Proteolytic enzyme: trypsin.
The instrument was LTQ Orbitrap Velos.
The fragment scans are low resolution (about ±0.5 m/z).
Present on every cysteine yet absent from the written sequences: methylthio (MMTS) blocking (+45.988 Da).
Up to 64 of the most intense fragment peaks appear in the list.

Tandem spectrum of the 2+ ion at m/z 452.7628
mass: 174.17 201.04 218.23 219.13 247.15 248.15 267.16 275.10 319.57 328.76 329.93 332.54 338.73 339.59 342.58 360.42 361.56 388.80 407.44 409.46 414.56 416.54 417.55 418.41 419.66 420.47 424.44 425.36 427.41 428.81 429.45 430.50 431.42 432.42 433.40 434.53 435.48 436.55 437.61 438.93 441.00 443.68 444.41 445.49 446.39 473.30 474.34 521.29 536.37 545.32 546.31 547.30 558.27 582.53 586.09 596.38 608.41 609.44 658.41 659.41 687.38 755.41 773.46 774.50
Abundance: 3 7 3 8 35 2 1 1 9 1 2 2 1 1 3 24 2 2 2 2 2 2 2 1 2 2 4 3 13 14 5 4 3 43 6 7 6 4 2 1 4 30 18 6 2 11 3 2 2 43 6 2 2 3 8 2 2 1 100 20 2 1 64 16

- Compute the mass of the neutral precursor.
  Using (m/z − 1.00728) × 2, the mass is 903.511 Da.

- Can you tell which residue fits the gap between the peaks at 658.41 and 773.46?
  The peaks are 115.05 apart, matching aspartate (D) with residue mass 115.03.

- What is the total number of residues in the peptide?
  Peptide length = 8 residues.

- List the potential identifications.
  MDLILTAK
Posterior probability: 99%

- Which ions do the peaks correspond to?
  [(218.23, "y2"), (219.13, "a2"), (247.15, "b2"), (360.42, "b3"), (361.56, "b3 13C"), (432.42, "y4"), (433.40, "y4 13C"), (443.68, "precursor-H2O^2"), (473.30, "b4"), (474.34, "b4 13C"), (545.32, "y5"), (546.31, "y5 13C"), (658.41, "y6"), (659.41, "y6 13C"), (773.46, "y7"), (774.50, "y7 13C")]

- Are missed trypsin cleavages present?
  The peptide contains none.